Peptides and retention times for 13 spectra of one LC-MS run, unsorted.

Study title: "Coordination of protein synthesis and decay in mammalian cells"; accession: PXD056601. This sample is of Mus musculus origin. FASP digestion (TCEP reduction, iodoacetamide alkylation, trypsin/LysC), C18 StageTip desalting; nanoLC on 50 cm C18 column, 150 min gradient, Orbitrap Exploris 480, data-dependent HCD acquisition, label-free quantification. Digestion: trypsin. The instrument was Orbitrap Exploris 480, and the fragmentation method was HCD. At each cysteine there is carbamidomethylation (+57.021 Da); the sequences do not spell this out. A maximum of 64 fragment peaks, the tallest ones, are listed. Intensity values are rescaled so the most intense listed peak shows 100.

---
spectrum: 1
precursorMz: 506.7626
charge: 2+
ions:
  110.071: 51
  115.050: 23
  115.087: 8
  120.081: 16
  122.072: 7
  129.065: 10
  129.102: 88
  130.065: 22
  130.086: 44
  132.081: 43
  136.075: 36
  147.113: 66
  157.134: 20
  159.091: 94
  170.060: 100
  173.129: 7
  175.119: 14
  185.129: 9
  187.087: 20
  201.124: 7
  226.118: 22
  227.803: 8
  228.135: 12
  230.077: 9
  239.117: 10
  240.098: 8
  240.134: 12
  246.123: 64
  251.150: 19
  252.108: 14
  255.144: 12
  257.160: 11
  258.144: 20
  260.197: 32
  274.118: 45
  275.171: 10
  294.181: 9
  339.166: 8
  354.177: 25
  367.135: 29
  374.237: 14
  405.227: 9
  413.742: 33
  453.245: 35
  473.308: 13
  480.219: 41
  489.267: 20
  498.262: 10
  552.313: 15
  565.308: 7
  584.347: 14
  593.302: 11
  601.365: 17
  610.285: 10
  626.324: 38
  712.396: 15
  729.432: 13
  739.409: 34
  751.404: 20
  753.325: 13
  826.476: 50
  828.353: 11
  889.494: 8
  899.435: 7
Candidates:
1. SWLHNDLK (confident)
Marked peaks: 147.113 (y1), 260.197 (y2), 489.267 (y4), 626.324 (y5), 739.409 (y6), 274.118 (b2), 753.325 (b6), 129.102 (y1-H2O), 130.086 (y1-NH3), 246.123 (a2), 367.135 (int(HND)), 480.219 (int(LHND)), 110.071 (immonium H), 159.091 (immonium W)
Elution time: 61.8 minutes

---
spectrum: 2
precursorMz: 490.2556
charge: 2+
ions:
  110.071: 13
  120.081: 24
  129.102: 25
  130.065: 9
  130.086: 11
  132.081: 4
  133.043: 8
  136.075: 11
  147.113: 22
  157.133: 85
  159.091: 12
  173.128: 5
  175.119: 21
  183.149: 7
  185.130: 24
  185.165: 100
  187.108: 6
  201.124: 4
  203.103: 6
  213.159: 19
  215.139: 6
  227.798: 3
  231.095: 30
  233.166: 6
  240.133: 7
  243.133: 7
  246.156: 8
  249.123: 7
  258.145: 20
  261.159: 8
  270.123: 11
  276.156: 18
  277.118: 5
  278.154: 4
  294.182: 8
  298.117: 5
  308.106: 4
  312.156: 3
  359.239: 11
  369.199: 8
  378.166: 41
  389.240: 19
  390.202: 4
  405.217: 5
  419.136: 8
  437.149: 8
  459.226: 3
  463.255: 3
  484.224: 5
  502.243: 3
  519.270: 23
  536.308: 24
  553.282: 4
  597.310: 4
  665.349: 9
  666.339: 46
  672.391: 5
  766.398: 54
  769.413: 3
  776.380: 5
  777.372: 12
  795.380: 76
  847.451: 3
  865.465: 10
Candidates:
1. AIEFCIAR (confident)
Marked peaks: 175.119 (y1), 246.156 (y2), 359.239 (y3), 519.270 (y4), 666.339 (y5), 795.380 (y6), 185.130 (b2), 502.243 (y4-NH3), 777.372 (y6-H2O), 157.133 (a2), 390.202 (int(IEF)), 419.136 (int(EFC-H2O)), 437.149 (int(EFC)), 120.081 (immonium F), 133.043 (immonium C(cam))
Looks chimeric with: LVTEFLEK/2 at m/z 489.78, with 147.113 (y1), 213.159 (b2), 276.156 (y2), 389.240 (y3), 536.308 (y4), 665.349 (y5), 766.398 (y6), 865.465 (y7)
Elution time: 86.2 minutes

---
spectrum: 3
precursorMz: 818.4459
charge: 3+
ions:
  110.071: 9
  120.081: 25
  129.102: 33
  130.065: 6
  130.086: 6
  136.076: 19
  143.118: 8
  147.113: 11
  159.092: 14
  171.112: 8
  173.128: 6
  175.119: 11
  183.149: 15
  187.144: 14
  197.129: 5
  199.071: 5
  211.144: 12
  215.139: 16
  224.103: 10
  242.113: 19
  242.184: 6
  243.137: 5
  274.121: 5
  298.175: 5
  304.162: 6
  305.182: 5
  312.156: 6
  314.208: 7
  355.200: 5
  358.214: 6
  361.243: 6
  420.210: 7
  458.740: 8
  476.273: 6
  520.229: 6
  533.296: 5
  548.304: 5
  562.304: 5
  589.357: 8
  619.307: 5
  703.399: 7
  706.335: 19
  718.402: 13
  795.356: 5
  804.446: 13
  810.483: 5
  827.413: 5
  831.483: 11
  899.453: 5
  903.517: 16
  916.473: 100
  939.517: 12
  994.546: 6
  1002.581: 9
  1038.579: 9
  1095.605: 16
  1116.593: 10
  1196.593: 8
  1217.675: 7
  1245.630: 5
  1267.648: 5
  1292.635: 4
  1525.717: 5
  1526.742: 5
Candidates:
1. IGPLQSTLEVGLESLPLSVSEER (confident)
Marked peaks: 175.119 (y1), 304.162 (y2), 520.229 (y4), 619.307 (y5), 706.335 (y6), 916.473 (y8), 458.740 (y8++), 1116.593 (y10), 1245.630 (y11), 171.112 (b2), 810.483 (b8), 939.517 (b9), 1038.579 (b10), 1095.605 (b11), 899.453 (y8-NH3), 143.118 (a2), 298.175 (int(SLP))
Looks chimeric with: GTTITLVLKEEASDYLELDTIK/3 at m/z 818.11, with 147.113 (y1), 361.243 (y3), 476.273 (y4), 589.357 (y5), 718.402 (y6), 831.483 (y7), 994.546 (y8), 1267.648 (y11), 1525.717 (y13)
Elution time: 129.7 minutes

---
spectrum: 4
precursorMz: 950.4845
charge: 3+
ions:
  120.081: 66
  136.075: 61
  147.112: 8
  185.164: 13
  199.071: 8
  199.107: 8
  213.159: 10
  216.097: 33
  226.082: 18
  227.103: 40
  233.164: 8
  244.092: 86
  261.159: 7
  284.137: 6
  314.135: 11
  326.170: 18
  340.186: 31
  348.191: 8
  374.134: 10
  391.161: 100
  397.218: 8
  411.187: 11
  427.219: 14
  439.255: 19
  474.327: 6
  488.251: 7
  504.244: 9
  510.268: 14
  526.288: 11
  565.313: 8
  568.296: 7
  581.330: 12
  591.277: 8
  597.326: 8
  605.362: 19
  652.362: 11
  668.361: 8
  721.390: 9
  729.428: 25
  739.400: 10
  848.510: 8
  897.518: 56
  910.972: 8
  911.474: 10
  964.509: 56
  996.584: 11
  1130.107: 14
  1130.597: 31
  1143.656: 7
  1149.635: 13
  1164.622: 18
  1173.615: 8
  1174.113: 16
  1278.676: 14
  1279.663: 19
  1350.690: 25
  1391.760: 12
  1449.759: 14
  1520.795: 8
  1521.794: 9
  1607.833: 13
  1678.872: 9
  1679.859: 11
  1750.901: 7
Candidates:
1. NEFLSPELVAAASAVADSLPFDKQTTK (probable)
Marked peaks: 147.112 (y1), 605.362 (y5), 964.509 (y8), 1164.622 (y10), 1279.663 (y11), 1350.690 (y12), 1449.759 (y13), 1520.795 (y14), 1607.833 (y15), 1678.872 (y16), 910.972 (y18++), 1130.107 (y22++), 1173.615 (y23++), 244.092 (b2), 391.161 (b3), 504.244 (b4), 591.277 (b5), 226.082 (b2-H2O), 374.134 (b3-NH3), 216.097 (a2), 185.164 (int(LV-CO)), 199.107 (int(PE-CO)), 213.159 (int(LV)), 227.103 (int(PE)), 233.164 (int(FL-CO)), 261.159 (int(FL)), 314.135 (int(SPE)), 340.186 (int(PEL)), 348.191 (int(FLS)), 427.219 (int(LSPE)), 439.255 (int(PELV)), 488.251 (int(PFDK)), 581.330 (int(PELVAA)), 120.081 (immonium F), 911.474 (y18++ iso1), 1174.113 (y23++ iso1), 1521.794 (y14 iso1)
Elution time: 132.1 minutes

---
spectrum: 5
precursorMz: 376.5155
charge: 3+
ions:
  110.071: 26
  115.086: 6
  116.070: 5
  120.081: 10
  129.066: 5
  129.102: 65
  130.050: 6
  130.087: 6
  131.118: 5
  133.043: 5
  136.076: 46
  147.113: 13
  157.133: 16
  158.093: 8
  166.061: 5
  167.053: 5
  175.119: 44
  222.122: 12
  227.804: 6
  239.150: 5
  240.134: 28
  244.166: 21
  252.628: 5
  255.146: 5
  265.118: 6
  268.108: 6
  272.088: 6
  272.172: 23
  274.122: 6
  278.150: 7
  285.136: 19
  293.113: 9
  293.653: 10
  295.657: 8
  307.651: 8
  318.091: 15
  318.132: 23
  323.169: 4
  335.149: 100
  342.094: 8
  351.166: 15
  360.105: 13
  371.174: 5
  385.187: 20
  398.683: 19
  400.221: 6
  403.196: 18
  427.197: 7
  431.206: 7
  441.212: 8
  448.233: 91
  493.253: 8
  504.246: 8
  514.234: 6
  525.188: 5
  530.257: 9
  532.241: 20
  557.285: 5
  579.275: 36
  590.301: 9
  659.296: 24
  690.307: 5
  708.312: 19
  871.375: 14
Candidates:
1. QKYEMLCR (confident)
Marked peaks: 175.119 (y1), 335.149 (y2), 448.233 (y3), 579.275 (y4), 708.312 (y5), 871.375 (y6), 158.093 (y1-NH3), 431.206 (y3-NH3), 690.307 (y5-H2O), 239.150 (b2-H2O), 240.134 (b2-NH3), 120.081 (b2-H2O++), 403.196 (b3-NH3), 532.241 (b4-NH3), 265.118 (int(YE-CO)), 274.122 (int(LC)), 293.113 (int(YE)), 133.043 (immonium C(cam)), 136.076 (immonium Y)
Elution time: 51.9 minutes

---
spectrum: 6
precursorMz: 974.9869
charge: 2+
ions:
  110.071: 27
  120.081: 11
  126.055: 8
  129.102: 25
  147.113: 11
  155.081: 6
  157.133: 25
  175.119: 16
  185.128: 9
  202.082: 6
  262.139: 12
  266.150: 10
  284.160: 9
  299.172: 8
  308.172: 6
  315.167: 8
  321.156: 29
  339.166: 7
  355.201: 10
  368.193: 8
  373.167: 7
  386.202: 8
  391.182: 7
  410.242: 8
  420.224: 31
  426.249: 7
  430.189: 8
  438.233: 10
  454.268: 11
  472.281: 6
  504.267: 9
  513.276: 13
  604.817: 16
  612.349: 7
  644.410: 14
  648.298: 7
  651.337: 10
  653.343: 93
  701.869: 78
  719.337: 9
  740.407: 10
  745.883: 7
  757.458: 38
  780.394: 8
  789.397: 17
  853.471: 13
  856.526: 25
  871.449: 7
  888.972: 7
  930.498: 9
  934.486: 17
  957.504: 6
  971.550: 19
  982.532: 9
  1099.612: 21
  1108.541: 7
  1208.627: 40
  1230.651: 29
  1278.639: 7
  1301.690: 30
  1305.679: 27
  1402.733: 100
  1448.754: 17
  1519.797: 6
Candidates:
1. AKDDAFAMQDVPLSSVVR (probable)
Marked peaks: 175.119 (y1), 757.458 (y7), 856.526 (y8), 971.550 (y9), 1099.612 (y10), 1230.651 (y11), 1301.690 (y12), 1448.754 (y13), 1519.797 (y14), 315.167 (b3), 430.189 (b4), 648.298 (b6), 719.337 (b7), 120.081 (immonium F)
Elution time: 103.3 minutes

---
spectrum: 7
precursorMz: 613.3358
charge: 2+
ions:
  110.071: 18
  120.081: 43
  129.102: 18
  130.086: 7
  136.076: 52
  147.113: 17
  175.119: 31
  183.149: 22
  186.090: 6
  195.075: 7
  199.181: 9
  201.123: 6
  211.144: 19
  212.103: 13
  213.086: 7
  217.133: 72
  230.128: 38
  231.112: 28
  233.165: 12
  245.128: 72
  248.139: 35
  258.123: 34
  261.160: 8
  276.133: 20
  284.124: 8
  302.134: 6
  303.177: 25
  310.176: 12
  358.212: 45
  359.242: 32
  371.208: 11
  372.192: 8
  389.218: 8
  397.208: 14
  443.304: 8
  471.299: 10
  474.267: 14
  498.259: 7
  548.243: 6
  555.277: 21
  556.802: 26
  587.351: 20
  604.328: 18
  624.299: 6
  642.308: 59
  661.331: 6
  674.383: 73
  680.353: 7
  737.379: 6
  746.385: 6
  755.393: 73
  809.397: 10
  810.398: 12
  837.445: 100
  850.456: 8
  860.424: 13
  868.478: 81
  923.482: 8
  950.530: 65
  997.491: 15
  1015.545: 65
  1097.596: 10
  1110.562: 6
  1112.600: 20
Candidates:
1. QFIYSLDLAR (probable)
Marked peaks: 175.119 (y1), 359.242 (y3), 474.267 (y4), 587.351 (y5), 674.383 (y6), 837.445 (y7), 950.530 (y8), 1097.596 (y9), 276.133 (b2), 389.218 (b3), 258.123 (b2-H2O), 371.208 (b3-H2O), 372.192 (b3-NH3), 248.139 (a2), 604.328 (parent-H2O++), 120.081 (immonium F), 136.076 (immonium Y)
Elution time: 106.3 minutes

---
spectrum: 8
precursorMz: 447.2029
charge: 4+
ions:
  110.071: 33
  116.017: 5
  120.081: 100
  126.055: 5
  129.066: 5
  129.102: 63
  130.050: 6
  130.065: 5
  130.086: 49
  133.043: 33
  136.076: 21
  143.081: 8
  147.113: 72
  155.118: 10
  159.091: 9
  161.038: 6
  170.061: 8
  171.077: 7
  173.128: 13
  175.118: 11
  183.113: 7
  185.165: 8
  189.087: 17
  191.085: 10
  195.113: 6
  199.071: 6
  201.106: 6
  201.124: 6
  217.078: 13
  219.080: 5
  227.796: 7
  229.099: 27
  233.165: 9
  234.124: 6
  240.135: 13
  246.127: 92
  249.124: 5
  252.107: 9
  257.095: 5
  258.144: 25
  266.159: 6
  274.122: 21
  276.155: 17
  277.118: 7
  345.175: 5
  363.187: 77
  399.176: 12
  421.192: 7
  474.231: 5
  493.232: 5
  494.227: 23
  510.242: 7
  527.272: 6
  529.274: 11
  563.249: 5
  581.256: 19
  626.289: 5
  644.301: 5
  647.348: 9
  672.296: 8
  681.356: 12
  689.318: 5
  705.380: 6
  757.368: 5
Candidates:
1. CLFNHKFEESMSEK (confident)
Marked peaks: 147.113 (y1), 276.155 (y2), 363.187 (y3), 494.227 (y4), 581.256 (y5), 626.289 (y10++), 274.122 (b2), 421.192 (b3), 672.296 (b5), 474.231 (b7++), 129.102 (y1-H2O), 130.086 (y1-NH3), 258.144 (y2-H2O), 345.175 (y3-H2O), 563.249 (y5-H2O), 133.043 (a1), 246.127 (a2), 644.301 (a5), 191.085 (int(SM-CO)), 219.080 (int(SM)), 249.124 (int(FE-CO)), 252.107 (int(NH)), 266.159 (int(HK)), 277.118 (int(FE)), 399.176 (int(FNH)), 527.272 (int(FNHK)), 110.071 (immonium H), 120.081 (immonium F)
Elution time: 68.9 minutes

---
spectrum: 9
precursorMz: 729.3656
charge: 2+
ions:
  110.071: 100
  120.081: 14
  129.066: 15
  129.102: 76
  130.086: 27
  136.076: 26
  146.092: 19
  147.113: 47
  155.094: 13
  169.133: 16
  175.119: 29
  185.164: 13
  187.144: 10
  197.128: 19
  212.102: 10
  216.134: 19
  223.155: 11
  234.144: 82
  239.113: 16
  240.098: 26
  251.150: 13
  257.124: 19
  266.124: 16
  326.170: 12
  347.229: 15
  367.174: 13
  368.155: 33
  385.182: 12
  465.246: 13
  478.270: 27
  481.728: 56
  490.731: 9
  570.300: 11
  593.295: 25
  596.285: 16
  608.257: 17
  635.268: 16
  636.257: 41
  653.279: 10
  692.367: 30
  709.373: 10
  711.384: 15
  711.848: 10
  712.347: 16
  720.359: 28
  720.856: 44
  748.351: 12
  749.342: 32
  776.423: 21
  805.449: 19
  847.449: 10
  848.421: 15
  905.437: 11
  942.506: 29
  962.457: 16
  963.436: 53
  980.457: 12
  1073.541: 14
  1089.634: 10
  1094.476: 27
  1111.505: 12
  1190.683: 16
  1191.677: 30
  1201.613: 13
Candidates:
1. QQQMHIVDMLSK (confident)
Marked peaks: 147.113 (y1), 234.144 (y2), 347.229 (y3), 478.270 (y4), 593.295 (y5), 692.367 (y6), 805.449 (y7), 942.506 (y8), 1073.541 (y9), 1201.613 (y10), 257.124 (b2), 385.182 (b3), 653.279 (b5), 980.457 (b8), 490.731 (b8++), 1111.505 (b9), 129.102 (y1-H2O), 130.086 (y1-NH3), 216.134 (y2-H2O), 239.113 (b2-H2O), 240.098 (b2-NH3), 367.174 (b3-H2O), 368.155 (b3-NH3), 635.268 (b5-H2O), 636.257 (b5-NH3), 748.351 (b6-H2O), 749.342 (b6-NH3), 848.421 (b7-NH3), 962.457 (b8-H2O), 963.436 (b8-NH3), 481.728 (b8-H2O++), 1094.476 (b9-NH3), 720.359 (parent-H2O++), 720.856 (parent-NH3++), 223.155 (int(HI-CO)), 251.150 (int(HI)), 465.246 (int(HIVD)), 110.071 (immonium H)
Elution time: 83.0 minutes

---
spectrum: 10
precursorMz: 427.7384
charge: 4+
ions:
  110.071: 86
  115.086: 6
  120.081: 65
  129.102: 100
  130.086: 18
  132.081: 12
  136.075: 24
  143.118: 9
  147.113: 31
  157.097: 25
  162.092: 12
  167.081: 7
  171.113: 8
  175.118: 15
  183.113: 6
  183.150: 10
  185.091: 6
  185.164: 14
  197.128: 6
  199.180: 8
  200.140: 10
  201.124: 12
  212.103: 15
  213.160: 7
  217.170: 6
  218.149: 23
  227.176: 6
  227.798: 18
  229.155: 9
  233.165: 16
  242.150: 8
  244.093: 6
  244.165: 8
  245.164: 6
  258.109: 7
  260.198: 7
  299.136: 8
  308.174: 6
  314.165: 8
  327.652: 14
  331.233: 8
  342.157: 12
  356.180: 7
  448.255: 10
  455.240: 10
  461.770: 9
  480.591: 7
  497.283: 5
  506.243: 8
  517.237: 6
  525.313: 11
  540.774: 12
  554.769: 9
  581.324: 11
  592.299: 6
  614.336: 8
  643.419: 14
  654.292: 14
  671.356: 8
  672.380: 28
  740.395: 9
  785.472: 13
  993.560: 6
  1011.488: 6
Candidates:
1. GVIPNSFAHIFGHIAK (confident)
Marked peaks: 147.113 (y1), 218.149 (y2), 331.233 (y3), 525.313 (y5), 672.380 (y6), 785.472 (y7), 461.770 (y8++), 993.560 (y9), 497.283 (y9++), 614.336 (y11++), 671.356 (y12++), 157.097 (b2), 130.086 (y1-NH3), 200.140 (y2-H2O), 201.124 (y2-NH3), 129.102 (a2), 185.164 (int(VI-CO)), 212.103 (int(PN)), 213.160 (int(VI)), 299.136 (int(PNS)), 342.157 (int(FGH)), 455.240 (int(HIFG)), 517.237 (int(PNSFA)), 110.071 (immonium H), 120.081 (immonium F)
Elution time: 106.2 minutes

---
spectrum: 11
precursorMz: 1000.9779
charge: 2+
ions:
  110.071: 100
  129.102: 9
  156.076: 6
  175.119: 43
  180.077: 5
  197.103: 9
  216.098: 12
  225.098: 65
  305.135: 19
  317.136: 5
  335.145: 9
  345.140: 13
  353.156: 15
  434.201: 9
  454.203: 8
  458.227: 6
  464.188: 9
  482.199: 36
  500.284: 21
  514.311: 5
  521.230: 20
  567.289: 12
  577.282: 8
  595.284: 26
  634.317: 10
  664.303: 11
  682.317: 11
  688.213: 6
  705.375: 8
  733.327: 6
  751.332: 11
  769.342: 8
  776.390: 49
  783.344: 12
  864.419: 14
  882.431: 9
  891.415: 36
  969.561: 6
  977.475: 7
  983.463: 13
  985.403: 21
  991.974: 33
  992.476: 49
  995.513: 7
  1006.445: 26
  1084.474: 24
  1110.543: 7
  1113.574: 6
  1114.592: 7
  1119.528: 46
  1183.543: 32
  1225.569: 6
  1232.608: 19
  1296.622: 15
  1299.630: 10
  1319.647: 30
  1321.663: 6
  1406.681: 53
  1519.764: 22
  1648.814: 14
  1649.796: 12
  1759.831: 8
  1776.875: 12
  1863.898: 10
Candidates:
1. HSQELSSILDDAALSGSDR (confident)
Marked peaks: 175.119 (y1), 434.201 (y4), 521.230 (y5), 634.317 (y6), 776.390 (y8), 891.415 (y9), 1006.445 (y10), 1119.528 (y11), 1232.608 (y12), 1319.647 (y13), 1406.681 (y14), 1519.764 (y15), 1648.814 (y16), 1776.875 (y17), 1863.898 (y18), 225.098 (b2), 353.156 (b3), 482.199 (b4), 595.284 (b5), 682.317 (b6), 769.342 (b7), 882.431 (b8), 995.513 (b9), 1110.543 (b10), 1225.569 (b11), 1296.622 (b12), 1759.831 (y17-NH3), 335.145 (b3-H2O), 464.188 (b4-H2O), 577.282 (b5-H2O), 664.303 (b6-H2O), 751.332 (b7-H2O), 864.419 (b8-H2O), 197.103 (a2), 454.203 (a4), 567.289 (a5), 991.974 (parent-H2O++), 992.476 (parent-NH3++), 216.098 (int(SQ)), 345.140 (int(SQE)), 458.227 (int(SQEL)), 110.071 (immonium H)
Elution time: 97.5 minutes

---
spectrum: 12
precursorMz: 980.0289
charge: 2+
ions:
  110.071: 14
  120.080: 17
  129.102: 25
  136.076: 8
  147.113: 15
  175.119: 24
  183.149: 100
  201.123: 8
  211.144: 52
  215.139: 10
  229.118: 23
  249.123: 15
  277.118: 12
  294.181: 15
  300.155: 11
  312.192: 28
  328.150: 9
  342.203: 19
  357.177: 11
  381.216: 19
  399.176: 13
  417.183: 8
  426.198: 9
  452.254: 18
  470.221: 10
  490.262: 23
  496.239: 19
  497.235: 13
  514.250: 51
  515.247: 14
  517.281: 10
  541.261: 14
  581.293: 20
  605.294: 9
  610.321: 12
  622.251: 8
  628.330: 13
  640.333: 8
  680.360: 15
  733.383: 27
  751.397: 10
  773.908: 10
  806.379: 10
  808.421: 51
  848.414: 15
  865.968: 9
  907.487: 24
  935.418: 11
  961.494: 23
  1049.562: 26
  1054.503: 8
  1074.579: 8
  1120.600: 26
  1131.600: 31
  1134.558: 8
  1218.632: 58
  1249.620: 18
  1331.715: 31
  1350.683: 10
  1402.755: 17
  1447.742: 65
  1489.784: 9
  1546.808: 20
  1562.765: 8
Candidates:
1. IDLAGSALSGILDKDLSDR (probable)
Marked peaks: 175.119 (y1), 490.262 (y4), 605.294 (y5), 733.383 (y6), 848.414 (y7), 961.494 (y8), 1074.579 (y9), 1131.600 (y10), 1218.632 (y11), 1331.715 (y12), 1402.755 (y13), 1489.784 (y14), 1546.808 (y15), 773.908 (y15++), 865.968 (y17++), 229.118 (b2), 342.203 (b3), 628.330 (b7), 452.254 (b5-H2O), 610.321 (b7-H2O), 201.123 (a2), 300.155 (int(DLA)), 357.177 (int(DLAG))
Elution time: 120.1 minutes

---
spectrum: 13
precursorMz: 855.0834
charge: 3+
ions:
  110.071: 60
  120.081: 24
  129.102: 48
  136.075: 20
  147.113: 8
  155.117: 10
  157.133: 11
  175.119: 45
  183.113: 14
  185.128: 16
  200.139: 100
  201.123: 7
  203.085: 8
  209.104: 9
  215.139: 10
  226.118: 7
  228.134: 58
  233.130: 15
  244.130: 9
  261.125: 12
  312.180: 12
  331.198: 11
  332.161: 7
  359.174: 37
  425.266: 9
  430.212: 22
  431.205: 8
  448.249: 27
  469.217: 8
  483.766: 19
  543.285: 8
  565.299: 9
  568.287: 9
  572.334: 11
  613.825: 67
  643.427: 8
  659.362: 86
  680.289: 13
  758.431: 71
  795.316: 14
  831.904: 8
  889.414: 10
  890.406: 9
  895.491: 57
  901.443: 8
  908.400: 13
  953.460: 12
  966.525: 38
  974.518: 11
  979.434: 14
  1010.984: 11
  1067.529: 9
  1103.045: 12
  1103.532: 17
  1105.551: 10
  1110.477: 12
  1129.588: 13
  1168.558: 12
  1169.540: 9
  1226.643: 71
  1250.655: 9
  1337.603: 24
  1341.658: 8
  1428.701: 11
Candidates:
1. NLMALDKDSFSDPYAHVSFLHR (confident)
Marked peaks: 175.119 (y1), 312.180 (y2), 425.266 (y3), 572.334 (y4), 659.362 (y5), 758.431 (y6), 895.491 (y7), 448.249 (y7++), 966.525 (y8), 483.766 (y8++), 1129.588 (y9), 565.299 (y9++), 1226.643 (y10), 613.825 (y10++), 1341.658 (y11), 1428.701 (y12), 831.904 (y14++), 889.414 (y15++), 953.460 (y16++), 1010.984 (y17++), 1067.529 (y18++), 1103.045 (y19++), 1168.558 (y20++), 228.134 (b2), 359.174 (b3), 430.212 (b4), 901.443 (b8), 1337.603 (b12), 200.139 (a2), 157.133 (int(AL-CO)), 185.128 (int(AL)), 203.085 (int(MA)), 209.104 (int(AH)), 233.130 (int(PY-CO)), 244.130 (int(DK)), 261.125 (int(PY)), 332.161 (int(PYA)), 469.217 (int(PYAH)), 568.287 (int(PYAHV)), 110.071 (immonium H), 120.081 (immonium F), 136.075 (immonium Y)
Elution time: 104.3 minutes